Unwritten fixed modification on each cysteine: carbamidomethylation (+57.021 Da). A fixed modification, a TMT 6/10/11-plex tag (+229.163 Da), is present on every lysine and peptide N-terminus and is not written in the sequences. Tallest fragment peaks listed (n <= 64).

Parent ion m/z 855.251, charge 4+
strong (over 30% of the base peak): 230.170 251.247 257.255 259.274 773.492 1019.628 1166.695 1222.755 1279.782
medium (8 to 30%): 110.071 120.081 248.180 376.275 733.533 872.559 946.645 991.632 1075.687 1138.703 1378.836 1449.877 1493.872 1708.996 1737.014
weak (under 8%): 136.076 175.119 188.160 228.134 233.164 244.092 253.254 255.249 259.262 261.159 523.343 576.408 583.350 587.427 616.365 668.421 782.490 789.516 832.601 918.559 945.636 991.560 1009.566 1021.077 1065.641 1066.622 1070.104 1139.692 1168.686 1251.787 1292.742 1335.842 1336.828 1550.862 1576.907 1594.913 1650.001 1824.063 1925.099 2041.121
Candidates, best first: no reliable match

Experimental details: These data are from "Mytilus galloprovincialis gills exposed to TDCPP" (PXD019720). The sample was obtained from Mytilus galloprovincialis. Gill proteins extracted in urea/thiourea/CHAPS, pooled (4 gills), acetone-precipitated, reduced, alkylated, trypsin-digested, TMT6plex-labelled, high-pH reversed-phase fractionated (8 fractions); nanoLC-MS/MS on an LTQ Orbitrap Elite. Sample details: run type: fraction series; material: gills; mixed conditions: control, solvent control (acetone) and TDCPP 10 µg/L at 7 and 28 days; extract: high pH reversed-phase peptide fraction; fraction: fraction 8. Enzymatic digestion was performed using trypsin. The measurements were made on LTQ Orbitrap Elite.